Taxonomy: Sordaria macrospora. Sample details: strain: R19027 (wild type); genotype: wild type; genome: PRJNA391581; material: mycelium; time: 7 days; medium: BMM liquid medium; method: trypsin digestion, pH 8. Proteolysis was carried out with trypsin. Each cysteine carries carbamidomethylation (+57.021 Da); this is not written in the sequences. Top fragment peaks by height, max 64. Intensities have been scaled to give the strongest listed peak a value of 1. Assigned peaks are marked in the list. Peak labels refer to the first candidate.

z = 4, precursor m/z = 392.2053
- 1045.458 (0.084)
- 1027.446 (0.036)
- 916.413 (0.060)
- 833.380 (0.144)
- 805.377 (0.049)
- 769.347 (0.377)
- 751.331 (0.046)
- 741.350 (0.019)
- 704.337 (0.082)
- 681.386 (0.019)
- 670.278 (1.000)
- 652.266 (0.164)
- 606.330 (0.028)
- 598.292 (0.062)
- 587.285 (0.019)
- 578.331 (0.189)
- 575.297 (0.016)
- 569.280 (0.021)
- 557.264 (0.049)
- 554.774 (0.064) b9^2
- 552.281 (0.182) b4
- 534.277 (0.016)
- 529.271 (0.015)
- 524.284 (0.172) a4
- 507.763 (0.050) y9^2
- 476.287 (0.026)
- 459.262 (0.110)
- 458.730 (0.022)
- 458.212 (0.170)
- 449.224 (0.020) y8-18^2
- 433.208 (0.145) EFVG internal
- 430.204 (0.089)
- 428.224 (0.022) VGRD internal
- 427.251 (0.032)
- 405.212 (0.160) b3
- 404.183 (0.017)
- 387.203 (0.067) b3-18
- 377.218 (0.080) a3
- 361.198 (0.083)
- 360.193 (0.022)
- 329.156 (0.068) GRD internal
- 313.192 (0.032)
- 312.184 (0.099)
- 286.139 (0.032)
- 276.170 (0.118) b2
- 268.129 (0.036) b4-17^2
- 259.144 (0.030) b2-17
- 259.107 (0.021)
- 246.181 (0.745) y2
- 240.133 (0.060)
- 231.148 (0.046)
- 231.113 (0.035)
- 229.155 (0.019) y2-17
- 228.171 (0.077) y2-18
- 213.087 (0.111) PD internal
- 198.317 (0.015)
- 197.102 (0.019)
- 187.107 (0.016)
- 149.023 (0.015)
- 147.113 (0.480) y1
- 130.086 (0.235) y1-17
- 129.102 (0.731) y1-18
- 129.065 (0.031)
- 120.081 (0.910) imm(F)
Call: FKEFVGRDEPDVK
ID confidence: 99%
Mods: none | Matched intensity: 56% | Measured neutral mass: 1564.792 Da